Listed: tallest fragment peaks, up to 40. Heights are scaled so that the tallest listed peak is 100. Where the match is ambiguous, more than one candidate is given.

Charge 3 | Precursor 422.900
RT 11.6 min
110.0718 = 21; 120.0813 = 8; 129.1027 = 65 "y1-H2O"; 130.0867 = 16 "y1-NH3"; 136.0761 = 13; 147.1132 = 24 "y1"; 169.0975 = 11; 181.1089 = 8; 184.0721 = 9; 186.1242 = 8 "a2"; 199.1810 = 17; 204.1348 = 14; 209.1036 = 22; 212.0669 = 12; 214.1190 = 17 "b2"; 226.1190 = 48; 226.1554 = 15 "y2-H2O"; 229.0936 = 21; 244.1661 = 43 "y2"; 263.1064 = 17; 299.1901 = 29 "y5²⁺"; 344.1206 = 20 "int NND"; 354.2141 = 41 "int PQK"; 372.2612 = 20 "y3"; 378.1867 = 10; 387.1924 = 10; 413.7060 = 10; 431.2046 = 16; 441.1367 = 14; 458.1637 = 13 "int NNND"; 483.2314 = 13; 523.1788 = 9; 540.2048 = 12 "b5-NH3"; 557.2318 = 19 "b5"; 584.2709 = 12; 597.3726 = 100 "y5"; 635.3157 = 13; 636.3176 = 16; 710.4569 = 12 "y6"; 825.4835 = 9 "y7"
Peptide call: VNNNDLPQKPK
How sure: 0.99
PTMs: none
Formula: C54H91N17O18
Theoretical neutral mass: 1265.6728 Da
Intensity explained: 57%
Backbone bonds with an ion: 7 of 10
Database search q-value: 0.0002

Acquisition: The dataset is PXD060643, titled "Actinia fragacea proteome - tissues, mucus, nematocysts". The specimen is from Actinia fragacea. Conditions of this sample: extract: SDT buffer protein extract, trypsin digest. Proteolysis: trypsin. Fragment spectra were generated by HCD and measured on Q Exactive HF.